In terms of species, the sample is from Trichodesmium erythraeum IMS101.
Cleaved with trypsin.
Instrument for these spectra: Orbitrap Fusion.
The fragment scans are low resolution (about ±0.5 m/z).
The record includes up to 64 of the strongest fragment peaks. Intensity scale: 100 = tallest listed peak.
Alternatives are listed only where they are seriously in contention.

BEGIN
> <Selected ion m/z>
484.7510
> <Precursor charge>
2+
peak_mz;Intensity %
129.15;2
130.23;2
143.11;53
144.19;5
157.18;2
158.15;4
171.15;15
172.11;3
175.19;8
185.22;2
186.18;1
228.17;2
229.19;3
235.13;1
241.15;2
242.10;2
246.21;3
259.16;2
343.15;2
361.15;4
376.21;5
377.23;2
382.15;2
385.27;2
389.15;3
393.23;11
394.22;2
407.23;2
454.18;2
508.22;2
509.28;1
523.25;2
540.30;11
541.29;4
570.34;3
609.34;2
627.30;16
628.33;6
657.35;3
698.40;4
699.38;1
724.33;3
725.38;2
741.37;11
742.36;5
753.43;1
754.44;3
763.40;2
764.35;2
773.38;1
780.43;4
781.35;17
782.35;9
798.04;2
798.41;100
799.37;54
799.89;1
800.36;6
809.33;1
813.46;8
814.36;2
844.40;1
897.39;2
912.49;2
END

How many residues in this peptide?
Length: 9 residues.

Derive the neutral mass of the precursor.
First m/z − 1.00728, then × 2: 967.487 Da.

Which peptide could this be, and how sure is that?
AVGNSFFAR - 0.99

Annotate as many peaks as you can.
175.19: y1+
246.21: y2+
393.23: y3+
540.30: y4+
627.30: y5+
741.37: y6+
798.41: y7+
171.15: b2+
158.15: y1-NH3+
229.19: y2-NH3+
376.21: y3-NH3+
724.33: y6-NH3+
780.43: y7-H2O+
781.35: y7-NH3+
143.11: a2+
394.22: y3+ isotope
541.29: y4+ isotope
628.33: y5+ isotope
742.36: y6+ isotope
782.35: y7-NH3+ isotope
799.37: y7+ isotope

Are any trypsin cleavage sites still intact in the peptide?
The peptide contains none.

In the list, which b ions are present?
b2.

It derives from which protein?
Glucose-methanol-choline oxidoreductase (Tery_0275, Q119R7), residues 417 to 425.

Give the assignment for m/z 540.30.
m/z 540.30 is assigned as y4+, that is, the last 4 residues (FFAR), charge 1+.